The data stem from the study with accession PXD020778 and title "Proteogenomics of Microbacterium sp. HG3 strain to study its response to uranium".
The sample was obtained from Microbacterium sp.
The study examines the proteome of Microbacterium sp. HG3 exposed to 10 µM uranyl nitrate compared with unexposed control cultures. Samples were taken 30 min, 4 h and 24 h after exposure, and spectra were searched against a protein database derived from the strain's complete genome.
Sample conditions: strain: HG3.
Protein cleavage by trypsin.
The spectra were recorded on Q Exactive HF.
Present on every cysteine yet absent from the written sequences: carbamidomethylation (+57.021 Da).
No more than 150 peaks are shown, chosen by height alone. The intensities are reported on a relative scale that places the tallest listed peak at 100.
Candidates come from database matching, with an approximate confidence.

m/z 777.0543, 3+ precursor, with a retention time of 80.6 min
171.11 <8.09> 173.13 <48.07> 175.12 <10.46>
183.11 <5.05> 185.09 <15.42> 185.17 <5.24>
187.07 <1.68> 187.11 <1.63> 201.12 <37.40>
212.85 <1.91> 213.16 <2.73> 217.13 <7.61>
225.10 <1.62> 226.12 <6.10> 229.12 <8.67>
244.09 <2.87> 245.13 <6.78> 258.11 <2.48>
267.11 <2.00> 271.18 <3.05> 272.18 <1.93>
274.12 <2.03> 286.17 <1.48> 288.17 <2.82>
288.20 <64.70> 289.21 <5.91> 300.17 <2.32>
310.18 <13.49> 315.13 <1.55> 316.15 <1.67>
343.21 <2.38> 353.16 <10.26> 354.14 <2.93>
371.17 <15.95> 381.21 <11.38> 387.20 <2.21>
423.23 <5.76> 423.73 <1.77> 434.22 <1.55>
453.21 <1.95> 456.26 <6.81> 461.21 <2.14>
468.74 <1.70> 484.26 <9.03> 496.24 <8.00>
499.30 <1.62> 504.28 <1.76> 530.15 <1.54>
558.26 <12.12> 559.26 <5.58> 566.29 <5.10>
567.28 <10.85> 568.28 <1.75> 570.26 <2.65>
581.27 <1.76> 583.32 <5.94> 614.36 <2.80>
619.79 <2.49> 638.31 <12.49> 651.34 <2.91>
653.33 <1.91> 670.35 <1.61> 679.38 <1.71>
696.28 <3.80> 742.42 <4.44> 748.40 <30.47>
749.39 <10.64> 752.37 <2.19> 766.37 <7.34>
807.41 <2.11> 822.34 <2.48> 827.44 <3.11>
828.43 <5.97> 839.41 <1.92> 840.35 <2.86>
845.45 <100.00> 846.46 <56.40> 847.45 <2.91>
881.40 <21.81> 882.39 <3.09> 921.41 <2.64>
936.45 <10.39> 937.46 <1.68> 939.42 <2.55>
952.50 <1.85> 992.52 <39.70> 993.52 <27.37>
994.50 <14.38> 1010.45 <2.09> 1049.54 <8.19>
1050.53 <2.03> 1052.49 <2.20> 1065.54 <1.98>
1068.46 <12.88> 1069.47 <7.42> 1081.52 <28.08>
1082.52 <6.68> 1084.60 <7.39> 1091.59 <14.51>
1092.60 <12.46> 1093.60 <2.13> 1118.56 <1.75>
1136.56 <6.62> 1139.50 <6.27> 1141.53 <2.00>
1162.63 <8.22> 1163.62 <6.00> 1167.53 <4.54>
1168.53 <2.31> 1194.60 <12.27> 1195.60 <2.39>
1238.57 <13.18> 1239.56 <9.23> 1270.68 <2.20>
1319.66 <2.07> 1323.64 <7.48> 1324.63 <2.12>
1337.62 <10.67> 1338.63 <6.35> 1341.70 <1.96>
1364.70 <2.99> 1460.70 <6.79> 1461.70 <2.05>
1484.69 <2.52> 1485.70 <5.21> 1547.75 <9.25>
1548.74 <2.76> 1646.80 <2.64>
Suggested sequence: DAKHEDGSVEVAVFPPFTDIR
Posterior probability: 0.99
Mass error: +1.0 ppm | Matched intensity: 51% | Backbone bonds with an ion: 14 of 20 | Order not shown by the fragments: D1-A2, K3-E5, D6-S8, T18-D19
Assigned peaks: 175.12 [y1], 288.20 [y2], 504.28 [y4], 651.34 [y5], 748.40 [y6], 845.45 [y7], 423.23 [y7²⁺], 992.52 [y8], 1091.59 [y9], 1162.63 [y10], 187.07 [b2], 581.27 [b5], 840.35 [b8], 939.42 [b9], 1068.46 [b10], 1167.53 [b11], 1238.57 [b12], 619.79 [b12²⁺], 1337.62 [b13], 1484.69 [b14], 271.18 [y2-NH3], 827.44 [y7-H2O], 828.43 [y7-NH3], 434.22 [b4-H2O], 822.34 [b8-H2O], 921.41 [b9-H2O], 461.21 [b9-H2O²⁺], 171.11 [int(VA)], 187.11 [int(SV)], 217.13 [int(FP-CO)], 229.12 [int(VE)], 245.13 [int(FP)], 267.11 [int(HE)], 316.15 [int(SVE)], 558.26 [int(PPFTD)], 289.21 [y2 iso1], 423.73 [y7²⁺ iso1], 559.26 [int(PPFTD) iso1], 846.46 [y7 iso1], 993.52 [y8 iso1], 1069.47 [b10 iso1], 1092.60 [y9 iso1], 1093.60 [y9 iso2], 1168.53 [b11 iso1], 1239.56 [b12 iso1], 1338.63 [b13 iso1]
Probably mixed in: VTPSWIVSHEISLDQAADAYK/3 at m/z 777.39, with 201.12 [b2], 310.18 [y2], 381.21 [y3], 496.24 [y4], 567.28 [y5], 638.31 [y6], 766.37 [y7], 881.40 [y8], 1081.52 [y10], 1194.60 [y11], 1323.64 [y12], 1460.70 [y13], 1646.80 [y15]